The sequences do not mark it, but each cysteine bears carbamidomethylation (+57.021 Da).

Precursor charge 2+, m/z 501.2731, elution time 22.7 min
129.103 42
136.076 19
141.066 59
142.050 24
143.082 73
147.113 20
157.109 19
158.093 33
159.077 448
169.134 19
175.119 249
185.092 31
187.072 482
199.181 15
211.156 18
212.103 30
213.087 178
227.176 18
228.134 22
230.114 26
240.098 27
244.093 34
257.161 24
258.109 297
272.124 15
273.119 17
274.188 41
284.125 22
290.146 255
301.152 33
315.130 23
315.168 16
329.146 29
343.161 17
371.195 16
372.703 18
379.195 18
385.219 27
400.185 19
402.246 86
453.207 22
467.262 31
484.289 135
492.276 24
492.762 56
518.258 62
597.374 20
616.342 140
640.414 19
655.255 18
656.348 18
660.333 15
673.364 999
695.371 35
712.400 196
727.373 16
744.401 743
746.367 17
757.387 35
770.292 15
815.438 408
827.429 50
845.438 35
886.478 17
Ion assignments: y1-H2O 157.109; y1-NH3 158.093; y1 175.119; y2-NH3 273.119; y2 290.146; b4-NH3 467.262; b4 484.289; precursor-NH3^2 492.762; y4 518.258; b5 597.374; b6-NH3 695.371; b6 712.400; y6 746.367; b7 827.429; y7 845.438
Candidates, best first:
1. RVIDLN[Deamidated]DR (99%)
Molecular formula: C41H72N14O15; Error: +1.5 ppm; Share of listed intensity explained: 20%; Bonds covered: 6 of 7; Neutral mass: 1000.532 Da; Order not shown by the fragments: I3-D4

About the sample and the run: Sample source (organism): Moorella thermoacetica ATCC 39073. Recorded for this sample: strain: ATCC 39073. Cleavage enzyme: trypsin. Fragment spectra were generated by HCD and measured on Orbitrap Fusion Lumos.